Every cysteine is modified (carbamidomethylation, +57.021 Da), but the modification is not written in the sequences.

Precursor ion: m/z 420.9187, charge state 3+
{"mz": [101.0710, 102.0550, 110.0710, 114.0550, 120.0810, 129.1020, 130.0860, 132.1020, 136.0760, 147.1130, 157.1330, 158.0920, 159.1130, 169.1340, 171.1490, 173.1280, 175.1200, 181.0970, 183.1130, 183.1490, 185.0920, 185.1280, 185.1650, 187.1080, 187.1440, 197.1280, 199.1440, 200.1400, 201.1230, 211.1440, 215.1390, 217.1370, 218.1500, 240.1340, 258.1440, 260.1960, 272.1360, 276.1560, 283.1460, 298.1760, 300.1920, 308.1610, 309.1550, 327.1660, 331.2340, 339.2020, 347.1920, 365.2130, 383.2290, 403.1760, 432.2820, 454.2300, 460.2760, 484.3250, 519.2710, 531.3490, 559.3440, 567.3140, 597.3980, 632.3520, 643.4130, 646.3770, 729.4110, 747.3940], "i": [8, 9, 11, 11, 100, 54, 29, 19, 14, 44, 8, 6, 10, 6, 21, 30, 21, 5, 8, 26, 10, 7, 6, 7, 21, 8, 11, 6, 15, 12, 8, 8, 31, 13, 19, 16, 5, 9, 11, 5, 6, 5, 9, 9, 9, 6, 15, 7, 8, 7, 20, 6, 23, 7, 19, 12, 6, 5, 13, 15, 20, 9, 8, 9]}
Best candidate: VVTTLTSVLAEK
Reliability: 99%
Next best: none
Theoretical neutral mass: 1259.7337 Da
Mass error: +0.5 ppm
Explained intensity: 30%
Taxon: Neurospora crassa
Measured neutral mass: 1259.734 Da
Order taken from the database: T4-T6
Fragment ions: 102.0550 E immonium, 129.1020 y1-H2O, 130.0860 y1-NH3, 147.1130 y1, 171.1490 a2, 199.1440 b2, 258.1440 y2-H2O, 276.1560 y2, 300.1920 b3, 347.1920 y3, 365.2130 y7-H2O^2, 383.2290 b4-H2O, 460.2760 y4, 559.3440 y5, 646.3770 y6, 729.4110 y7-H2O

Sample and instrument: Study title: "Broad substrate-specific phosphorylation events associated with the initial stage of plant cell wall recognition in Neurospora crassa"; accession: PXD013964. Sampled organism(s): Neurospora crassa. Conditions of this sample: strain: FGSC 2489; genotype: wild type; medium: Vogel's salts, pre-grown on 2% sucrose; treatment: glucomannodextrins; dose: 2 mM; time: 2 minute. Proteins were proteolysed with trypsin. MS used: Q Exactive.